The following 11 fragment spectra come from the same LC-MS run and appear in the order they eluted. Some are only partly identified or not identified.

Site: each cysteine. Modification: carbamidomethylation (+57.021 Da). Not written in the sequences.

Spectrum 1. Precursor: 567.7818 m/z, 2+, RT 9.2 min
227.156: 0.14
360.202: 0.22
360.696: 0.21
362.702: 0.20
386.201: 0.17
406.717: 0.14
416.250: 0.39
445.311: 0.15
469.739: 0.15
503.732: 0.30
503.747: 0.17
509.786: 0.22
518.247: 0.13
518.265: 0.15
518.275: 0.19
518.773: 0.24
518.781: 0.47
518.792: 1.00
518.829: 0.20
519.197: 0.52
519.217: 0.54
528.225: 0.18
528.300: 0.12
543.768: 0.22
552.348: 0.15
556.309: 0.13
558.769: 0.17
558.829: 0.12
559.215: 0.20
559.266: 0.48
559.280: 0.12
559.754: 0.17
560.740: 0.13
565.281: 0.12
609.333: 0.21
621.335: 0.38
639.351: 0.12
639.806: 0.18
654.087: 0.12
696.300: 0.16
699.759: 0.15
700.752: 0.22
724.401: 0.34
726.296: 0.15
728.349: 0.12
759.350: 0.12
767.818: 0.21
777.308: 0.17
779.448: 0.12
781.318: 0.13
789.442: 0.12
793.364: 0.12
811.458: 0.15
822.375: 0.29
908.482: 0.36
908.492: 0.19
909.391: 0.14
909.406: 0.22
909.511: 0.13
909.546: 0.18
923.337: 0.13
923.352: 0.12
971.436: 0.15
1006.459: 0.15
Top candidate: KPSPAAS[Phospho]PATK - confident
Chemical formula: C46H80N13O18P
Protein match: MICAL-like protein 1 (MICALL1, Q8N3F8)
Fragment assignments: {"362.702": "y8-H3PO4²⁺", "416.250": "y4", "503.732": "y10²⁺", "518.792": "precursor-H3PO4²⁺", "556.309": "y6-H3PO4", "559.266": "precursor-NH3²⁺", "621.335": "b7-H3PO4", "724.401": "y8-H3PO4", "822.375": "y8", "908.482": "y10-H3PO4", "909.406": "y9", "1006.459": "y10"}

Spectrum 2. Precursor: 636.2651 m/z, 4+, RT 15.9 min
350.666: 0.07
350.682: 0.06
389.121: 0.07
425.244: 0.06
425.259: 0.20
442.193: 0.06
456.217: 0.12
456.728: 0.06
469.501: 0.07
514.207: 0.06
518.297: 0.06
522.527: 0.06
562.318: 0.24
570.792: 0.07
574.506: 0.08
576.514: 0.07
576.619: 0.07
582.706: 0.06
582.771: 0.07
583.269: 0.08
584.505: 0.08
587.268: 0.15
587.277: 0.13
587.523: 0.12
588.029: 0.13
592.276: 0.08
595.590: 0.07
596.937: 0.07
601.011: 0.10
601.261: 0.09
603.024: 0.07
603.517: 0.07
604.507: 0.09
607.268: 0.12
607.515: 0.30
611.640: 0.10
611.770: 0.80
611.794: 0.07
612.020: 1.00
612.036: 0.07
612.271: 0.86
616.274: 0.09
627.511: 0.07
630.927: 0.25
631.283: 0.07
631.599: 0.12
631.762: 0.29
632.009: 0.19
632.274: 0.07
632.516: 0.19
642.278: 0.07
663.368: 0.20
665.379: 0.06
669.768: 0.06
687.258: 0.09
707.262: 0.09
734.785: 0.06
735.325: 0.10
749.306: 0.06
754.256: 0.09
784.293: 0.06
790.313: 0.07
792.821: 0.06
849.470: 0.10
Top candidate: ERREEQT[Phospho]DTS[Phospho]DGESVTHHIR - possible; ERREEQT[Phospho]DT[Phospho]SDGESVTHHIR - unlikely; ERREEQTDT[Phospho]S[Phospho]DGESVTHHIR - unlikely
Protein match: Guanine nucleotide-binding protein-like 1 (GNL1, P36915)
Fragment assignments (top candidate): {"350.666": "b5²⁺", "425.244": "y7²⁺", "425.259": "y3", "456.217": "b7-H3PO4²⁺", "562.318": "y4", "611.770": "precursor-H3PO4⁴⁺", "612.020": "precursor-H3PO4⁴⁺ M+1", "612.271": "precursor-H3PO4⁴⁺ M+2", "631.762": "precursor-H2O⁴⁺", "632.009": "precursor-NH3⁴⁺", "663.368": "y5", "754.256": "b11²⁺", "849.470": "y7"}

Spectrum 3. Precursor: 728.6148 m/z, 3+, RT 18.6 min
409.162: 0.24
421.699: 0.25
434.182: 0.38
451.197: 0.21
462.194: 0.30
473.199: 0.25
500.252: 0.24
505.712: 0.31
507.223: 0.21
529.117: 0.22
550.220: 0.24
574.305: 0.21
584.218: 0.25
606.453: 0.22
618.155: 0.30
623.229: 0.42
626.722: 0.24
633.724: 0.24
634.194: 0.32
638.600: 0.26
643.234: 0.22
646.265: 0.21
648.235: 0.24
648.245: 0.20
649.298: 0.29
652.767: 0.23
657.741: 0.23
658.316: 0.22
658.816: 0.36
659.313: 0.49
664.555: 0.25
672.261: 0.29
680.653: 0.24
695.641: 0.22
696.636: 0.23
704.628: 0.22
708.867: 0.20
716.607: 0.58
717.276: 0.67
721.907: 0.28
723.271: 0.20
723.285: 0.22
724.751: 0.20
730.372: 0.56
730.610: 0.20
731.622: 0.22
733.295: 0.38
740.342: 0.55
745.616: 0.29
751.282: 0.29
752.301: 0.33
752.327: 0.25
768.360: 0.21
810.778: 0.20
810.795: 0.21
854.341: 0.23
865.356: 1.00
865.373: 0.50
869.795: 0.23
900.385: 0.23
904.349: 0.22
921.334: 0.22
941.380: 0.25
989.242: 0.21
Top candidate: TTRT[Phospho]PDTSTY[Phospho]CYETAEK - unlikely; TTRT[Phospho]PDTS[Phospho]TYCYETAEK - unlikely; TTRT[Phospho]PDTST[Phospho]YCYETAEK - unlikely; T[Phospho]TRTPDTSTY[Phospho]CYETAEK - unlikely
Fragment assignments (top candidate): {"421.699": "b8-H3PO4²⁺", "633.724": "b10-H2O²⁺", "657.741": "y10-NH3²⁺", "740.342": "y6", "752.301": "b6", "900.385": "y7"}

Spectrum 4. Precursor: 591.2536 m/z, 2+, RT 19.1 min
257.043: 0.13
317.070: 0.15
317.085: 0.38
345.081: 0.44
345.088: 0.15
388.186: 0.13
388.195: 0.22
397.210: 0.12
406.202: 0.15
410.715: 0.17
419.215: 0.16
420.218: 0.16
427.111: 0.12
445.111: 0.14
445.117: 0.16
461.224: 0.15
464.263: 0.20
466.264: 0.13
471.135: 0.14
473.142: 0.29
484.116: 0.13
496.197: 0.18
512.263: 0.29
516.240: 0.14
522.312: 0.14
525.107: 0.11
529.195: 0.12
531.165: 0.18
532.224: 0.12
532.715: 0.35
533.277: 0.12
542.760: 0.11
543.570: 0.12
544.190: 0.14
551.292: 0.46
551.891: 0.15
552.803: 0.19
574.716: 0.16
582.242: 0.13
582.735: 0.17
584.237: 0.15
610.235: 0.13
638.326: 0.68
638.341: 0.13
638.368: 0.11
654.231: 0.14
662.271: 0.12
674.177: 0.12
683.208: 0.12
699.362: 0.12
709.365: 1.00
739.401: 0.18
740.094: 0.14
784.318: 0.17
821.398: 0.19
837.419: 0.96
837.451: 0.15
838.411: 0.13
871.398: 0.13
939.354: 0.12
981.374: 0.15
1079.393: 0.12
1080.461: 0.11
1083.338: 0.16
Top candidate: TY[Phospho]QASSAAFR - confident
Chemical formula: C48H73N14O19P
Protein match: Protein FAM168A (FAM168A, Q92567)
Fragment assignments: {"317.085": "a2", "345.088": "b2", "419.215": "y8²⁺", "464.263": "y4", "473.142": "b3", "532.224": "y9-NH3²⁺", "533.277": "y5-H2O", "544.190": "b4", "551.292": "y5", "582.242": "precursor-H2O²⁺", "582.735": "precursor-NH3²⁺", "638.326": "y6", "709.365": "y7", "837.419": "y8", "1080.461": "y9"}

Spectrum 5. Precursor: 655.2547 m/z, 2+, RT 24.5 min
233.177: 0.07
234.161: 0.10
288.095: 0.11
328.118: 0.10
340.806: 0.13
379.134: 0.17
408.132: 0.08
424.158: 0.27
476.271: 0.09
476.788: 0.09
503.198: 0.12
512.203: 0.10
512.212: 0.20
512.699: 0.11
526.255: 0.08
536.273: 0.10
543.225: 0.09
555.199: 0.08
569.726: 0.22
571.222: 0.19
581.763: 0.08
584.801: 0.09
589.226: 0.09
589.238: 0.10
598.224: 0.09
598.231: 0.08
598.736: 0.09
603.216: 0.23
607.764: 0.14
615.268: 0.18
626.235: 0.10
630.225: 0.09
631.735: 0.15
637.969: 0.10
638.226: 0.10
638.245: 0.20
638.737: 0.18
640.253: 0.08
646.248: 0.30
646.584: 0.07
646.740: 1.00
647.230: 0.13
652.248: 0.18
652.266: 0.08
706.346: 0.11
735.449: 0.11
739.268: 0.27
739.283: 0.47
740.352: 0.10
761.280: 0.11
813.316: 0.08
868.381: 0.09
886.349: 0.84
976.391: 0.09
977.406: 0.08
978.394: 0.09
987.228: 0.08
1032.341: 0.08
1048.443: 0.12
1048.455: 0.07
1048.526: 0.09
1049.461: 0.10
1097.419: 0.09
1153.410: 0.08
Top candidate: NGDHFSY[Phospho]FSR - confident
Chemical formula: C55H73N16O20P
Protein match: DNA ligase 3 (LIG3, P49916)
Fragment assignments: {"424.158": "b4", "503.198": "y7-H2O²⁺", "512.212": "y7²⁺", "569.726": "y8²⁺", "571.222": "b5", "589.226": "y9-H2O²⁺", "598.231": "y9²⁺", "598.736": "y9²⁺ M+1", "640.253": "b6-H2O", "646.248": "precursor-H2O²⁺", "646.740": "precursor-NH3²⁺", "652.248": "y4", "739.283": "y5", "886.349": "y6"}

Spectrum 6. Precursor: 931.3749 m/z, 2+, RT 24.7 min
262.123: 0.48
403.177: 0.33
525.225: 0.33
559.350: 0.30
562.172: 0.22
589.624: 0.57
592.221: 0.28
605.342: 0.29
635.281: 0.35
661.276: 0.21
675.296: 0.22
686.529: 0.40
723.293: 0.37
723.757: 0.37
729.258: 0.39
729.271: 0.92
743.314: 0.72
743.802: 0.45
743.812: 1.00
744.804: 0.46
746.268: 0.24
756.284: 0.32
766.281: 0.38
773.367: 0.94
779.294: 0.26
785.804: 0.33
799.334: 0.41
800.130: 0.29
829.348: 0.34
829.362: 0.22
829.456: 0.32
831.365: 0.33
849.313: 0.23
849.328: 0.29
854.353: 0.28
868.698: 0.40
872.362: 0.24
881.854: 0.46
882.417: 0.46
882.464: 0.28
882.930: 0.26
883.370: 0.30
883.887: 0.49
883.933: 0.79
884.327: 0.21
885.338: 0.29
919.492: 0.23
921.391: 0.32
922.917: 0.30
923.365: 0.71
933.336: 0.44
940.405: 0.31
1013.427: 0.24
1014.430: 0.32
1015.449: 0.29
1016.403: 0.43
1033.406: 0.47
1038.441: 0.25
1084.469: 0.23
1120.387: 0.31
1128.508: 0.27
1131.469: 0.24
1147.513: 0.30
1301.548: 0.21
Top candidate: FNDPSGCAPSPGAY[Phospho]DVK - probable
Chemical formula: C77H113N20O30PS
Protein match: Hyaluronan mediated motility receptor (HMMR, O75330)
Fragment assignments: {"262.123": "b2", "743.314": "y14²⁺", "743.812": "y14²⁺ M+1", "829.348": "y7", "849.313": "b8", "849.328": "y16-NH3²⁺", "1013.427": "y9", "1033.406": "b10", "1084.469": "y10", "1301.548": "y12"}

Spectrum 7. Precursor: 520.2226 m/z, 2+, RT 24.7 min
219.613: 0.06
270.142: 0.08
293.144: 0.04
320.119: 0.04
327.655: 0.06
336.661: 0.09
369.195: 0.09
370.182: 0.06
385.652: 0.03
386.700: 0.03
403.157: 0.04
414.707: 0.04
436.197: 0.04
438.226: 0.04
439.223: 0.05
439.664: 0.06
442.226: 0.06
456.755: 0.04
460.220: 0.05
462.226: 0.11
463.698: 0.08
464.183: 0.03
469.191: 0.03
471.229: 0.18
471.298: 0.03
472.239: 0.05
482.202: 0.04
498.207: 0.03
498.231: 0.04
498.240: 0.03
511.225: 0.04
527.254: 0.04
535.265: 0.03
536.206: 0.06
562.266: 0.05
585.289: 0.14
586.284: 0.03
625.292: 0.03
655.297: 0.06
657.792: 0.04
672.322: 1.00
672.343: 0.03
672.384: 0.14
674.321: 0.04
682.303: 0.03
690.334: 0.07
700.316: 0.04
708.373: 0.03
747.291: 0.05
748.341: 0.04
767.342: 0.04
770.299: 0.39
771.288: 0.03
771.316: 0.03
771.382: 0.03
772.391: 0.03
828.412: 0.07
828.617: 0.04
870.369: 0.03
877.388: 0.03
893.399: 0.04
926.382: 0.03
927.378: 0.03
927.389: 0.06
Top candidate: [Acetyl]-AGVSFS[Phospho]GHR - confident
Chemical formula: C41H63N14O16P
Protein match: Drebrin (DBN1, Q16643)
Fragment assignments: {"219.613": "y4-H3PO4²⁺", "270.142": "b3", "293.144": "y5-H3PO4²⁺", "336.661": "y6-H3PO4²⁺", "369.195": "y3", "385.652": "y6²⁺", "414.707": "y8-H3PO4²⁺", "438.226": "y4-H3PO4", "463.698": "y8²⁺", "471.229": "precursor-H3PO4²⁺", "511.225": "precursor-H2O²⁺", "536.206": "y4", "585.289": "y5-H3PO4", "672.322": "y6-H3PO4", "767.342": "b8-H3PO4", "770.299": "y6", "771.382": "y7-H3PO4", "772.391": "y7-H3PO4 M+1", "828.412": "y8-H3PO4", "926.382": "y8", "927.378": "y8 M+1"}

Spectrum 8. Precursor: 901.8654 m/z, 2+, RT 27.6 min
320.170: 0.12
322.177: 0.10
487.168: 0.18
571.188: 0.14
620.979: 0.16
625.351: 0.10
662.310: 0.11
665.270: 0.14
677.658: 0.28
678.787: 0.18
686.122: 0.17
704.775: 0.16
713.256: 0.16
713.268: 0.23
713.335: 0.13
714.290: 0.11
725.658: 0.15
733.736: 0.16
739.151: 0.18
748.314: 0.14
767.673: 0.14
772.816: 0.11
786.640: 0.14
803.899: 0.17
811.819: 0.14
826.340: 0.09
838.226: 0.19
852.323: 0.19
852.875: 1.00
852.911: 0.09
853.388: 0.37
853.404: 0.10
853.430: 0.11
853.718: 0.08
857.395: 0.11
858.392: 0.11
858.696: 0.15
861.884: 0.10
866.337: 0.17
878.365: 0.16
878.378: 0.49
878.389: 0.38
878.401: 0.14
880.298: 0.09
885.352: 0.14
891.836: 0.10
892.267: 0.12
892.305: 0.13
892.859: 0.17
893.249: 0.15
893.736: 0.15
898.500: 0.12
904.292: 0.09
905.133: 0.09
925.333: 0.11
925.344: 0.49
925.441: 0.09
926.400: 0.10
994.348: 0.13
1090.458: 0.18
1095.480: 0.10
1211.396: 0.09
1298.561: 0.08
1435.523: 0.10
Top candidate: YRS[Phospho]PEPDPYLSY[Phospho]R - possible; YRS[Phospho]PEPDPY[Phospho]LSYR - unlikely; Y[Phospho]RSPEPDPYLSY[Phospho]R - unlikely; YRS[Phospho]PEPDPYLS[Phospho]YR - unlikely
Fragment assignments (top candidate): {"320.170": "b2", "487.168": "b3", "713.268": "b5", "811.819": "y12-NH3²⁺", "852.875": "precursor-H3PO4²⁺", "878.378": "y6", "892.859": "precursor-H2O²⁺", "925.344": "b7", "1090.458": "y8"}

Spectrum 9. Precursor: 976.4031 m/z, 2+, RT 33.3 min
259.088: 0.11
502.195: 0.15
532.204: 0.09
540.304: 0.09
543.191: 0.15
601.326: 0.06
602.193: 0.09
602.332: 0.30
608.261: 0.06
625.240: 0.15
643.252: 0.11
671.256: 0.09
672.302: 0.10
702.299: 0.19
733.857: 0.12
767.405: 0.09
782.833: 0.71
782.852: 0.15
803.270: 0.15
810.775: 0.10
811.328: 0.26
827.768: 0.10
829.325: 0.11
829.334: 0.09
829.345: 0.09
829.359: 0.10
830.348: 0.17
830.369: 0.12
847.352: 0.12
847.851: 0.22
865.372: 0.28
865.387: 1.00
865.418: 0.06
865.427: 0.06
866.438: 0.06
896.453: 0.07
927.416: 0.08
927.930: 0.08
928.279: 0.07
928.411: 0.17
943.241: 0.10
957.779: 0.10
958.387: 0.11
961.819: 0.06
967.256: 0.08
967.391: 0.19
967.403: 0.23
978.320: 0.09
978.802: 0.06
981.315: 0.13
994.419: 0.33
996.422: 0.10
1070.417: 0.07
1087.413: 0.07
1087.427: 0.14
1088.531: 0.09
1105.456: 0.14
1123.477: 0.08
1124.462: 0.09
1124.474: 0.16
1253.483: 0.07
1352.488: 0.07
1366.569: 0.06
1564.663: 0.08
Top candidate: EEEPTGWEEPS[Phospho]PESIR - probable
Chemical formula: C80H119N20O35P
Protein match: Trinucleotide repeat-containing gene 6A protein (TNRC6A, Q8NDV7)
Fragment assignments: {"259.088": "b2", "502.195": "internal GWEE", "601.326": "y5", "625.240": "b6-H2O", "643.252": "b6", "733.857": "y13-H3PO4²⁺", "767.405": "y7-H3PO4", "782.833": "y13²⁺", "811.328": "b7-H2O", "829.334": "b7", "847.352": "y14²⁺", "847.851": "y14²⁺ M+1", "865.387": "y7", "896.453": "y8-H3PO4", "927.416": "precursor-H3PO4²⁺", "958.387": "b8", "967.391": "precursor-H2O²⁺", "994.419": "y8", "1087.427": "b9", "1105.456": "y9-H2O", "1123.477": "y9", "1253.483": "b11-H3PO4", "1366.569": "y11", "1564.663": "y13"}

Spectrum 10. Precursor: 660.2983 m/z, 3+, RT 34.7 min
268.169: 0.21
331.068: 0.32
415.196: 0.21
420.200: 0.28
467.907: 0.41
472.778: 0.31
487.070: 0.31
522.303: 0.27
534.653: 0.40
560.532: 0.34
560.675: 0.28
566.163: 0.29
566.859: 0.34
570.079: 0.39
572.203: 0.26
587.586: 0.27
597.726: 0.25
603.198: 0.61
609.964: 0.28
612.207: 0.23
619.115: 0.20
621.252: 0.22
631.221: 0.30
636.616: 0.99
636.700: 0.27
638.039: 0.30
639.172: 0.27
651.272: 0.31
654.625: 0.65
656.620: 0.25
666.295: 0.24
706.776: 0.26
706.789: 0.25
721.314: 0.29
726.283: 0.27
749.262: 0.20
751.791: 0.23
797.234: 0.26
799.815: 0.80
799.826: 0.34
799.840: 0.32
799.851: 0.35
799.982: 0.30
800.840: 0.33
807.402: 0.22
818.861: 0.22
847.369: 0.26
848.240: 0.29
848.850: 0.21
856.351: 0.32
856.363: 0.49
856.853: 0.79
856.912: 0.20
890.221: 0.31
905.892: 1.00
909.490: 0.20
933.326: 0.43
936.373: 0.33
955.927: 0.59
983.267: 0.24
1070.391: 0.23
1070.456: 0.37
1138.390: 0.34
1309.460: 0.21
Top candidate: APVIWDNIHANDY[Phospho]DQK - probable
Chemical formula: C85H124N23O30P
Protein match: Protein O-GlcNAcase (OGA, O60502)
Fragment assignments: {"268.169": "b3", "415.196": "internal IWD", "636.616": "y15³⁺", "654.625": "precursor-NH3³⁺", "706.776": "y11²⁺", "799.815": "y12²⁺", "847.369": "y13-H2O²⁺", "856.363": "y13²⁺", "905.892": "y14²⁺", "909.490": "b8", "933.326": "y7", "1070.391": "y8"}

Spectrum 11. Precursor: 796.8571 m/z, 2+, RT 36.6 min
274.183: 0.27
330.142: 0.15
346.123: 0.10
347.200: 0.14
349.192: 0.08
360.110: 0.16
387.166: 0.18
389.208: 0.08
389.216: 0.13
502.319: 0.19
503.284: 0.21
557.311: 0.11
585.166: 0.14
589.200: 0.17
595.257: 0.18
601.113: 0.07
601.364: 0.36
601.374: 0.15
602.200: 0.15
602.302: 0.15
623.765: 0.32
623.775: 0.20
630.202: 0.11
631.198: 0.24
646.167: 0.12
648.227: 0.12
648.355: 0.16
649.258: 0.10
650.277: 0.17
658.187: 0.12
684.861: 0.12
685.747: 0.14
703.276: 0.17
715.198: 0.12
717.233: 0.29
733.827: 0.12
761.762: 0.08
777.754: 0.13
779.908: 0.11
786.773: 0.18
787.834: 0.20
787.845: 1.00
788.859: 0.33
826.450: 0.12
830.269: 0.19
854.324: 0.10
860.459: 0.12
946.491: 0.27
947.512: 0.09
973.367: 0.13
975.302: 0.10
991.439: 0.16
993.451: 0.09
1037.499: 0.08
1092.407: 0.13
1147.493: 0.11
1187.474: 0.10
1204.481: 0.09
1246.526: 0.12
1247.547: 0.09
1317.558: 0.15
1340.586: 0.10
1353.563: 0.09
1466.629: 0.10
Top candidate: QFAGY[Phospho]SEEVLDVR - confident
Chemical formula: C67H102N17O26P
Protein match: Transducin beta-like protein 3 (TBL3, Q12788)
Fragment assignments: {"274.183": "y2", "330.142": "b3-NH3", "346.123": "internal SEE", "387.166": "b4-NH3", "389.216": "y3", "595.257": "y9²⁺", "601.364": "y5", "623.775": "y10²⁺", "630.202": "b5-NH3", "650.277": "y11-H2O²⁺", "717.233": "b6-NH3", "787.845": "precursor-H2O²⁺", "946.491": "y8", "975.302": "b8-NH3", "1187.474": "b10-NH3", "1204.481": "b10", "1246.526": "y10", "1317.558": "y11"}

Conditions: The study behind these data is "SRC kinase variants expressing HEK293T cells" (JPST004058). Source species: Homo sapiens. The digest was prepared with trypsin.